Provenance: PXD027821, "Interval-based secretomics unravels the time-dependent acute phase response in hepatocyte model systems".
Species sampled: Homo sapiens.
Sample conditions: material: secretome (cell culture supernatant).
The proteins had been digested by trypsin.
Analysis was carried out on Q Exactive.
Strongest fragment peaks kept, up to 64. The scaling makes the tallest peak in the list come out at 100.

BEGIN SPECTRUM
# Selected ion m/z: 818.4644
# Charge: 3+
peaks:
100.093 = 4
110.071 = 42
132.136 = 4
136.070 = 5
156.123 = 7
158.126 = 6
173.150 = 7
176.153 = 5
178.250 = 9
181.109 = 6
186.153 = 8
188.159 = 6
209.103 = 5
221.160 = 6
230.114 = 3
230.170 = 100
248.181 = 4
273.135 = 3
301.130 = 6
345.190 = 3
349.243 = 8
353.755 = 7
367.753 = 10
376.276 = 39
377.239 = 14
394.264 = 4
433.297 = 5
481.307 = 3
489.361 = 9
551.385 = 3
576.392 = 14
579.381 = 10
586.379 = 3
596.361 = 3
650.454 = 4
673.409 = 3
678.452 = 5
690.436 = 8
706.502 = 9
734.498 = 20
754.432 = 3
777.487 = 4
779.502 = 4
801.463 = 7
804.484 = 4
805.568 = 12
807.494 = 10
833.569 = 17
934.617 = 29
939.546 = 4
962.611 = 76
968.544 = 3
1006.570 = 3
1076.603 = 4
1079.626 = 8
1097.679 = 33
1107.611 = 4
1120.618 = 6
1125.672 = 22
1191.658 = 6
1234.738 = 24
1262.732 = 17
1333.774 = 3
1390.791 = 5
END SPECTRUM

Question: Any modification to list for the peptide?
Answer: Yep: a TMT 6/10/11-plex tag on the N-terminus, a TMT 6/10/11-plex tag on K2 and a TMT 6/10/11-plex tag on K16.

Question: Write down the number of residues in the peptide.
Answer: Length: 16 residues.

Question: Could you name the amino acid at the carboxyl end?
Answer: That is lysine (K).

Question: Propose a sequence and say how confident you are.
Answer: [TMT6plex]-FK[TMT6plex]VEYHAGGSTQNSIK[TMT6plex]
How sure: near certain

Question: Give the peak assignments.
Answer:
mz,ion
376.276,y1
489.361,y2
576.392,y3
690.436,y4
1006.570,y7
1120.618,y9
1191.658,y10
377.239,b1
734.498,b2
367.753,b2^2
833.569,b3
962.611,b4
1125.672,b5
1262.732,b6
1333.774,b7
1390.791,b8
673.409,y4-NH3
801.463,y5-NH3
349.243,a1
706.502,a2
805.568,a3
934.617,a4
1097.679,a5
1234.738,a6
181.109,int. HA-CO
209.103,int. HA
230.114,int. TQ
273.135,int. YH-CO
301.130,int. YH
586.379,int. K[TMT6plex]VE
110.071,immonium H
230.170,tag ion

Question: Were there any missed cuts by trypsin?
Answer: 1 (after K2).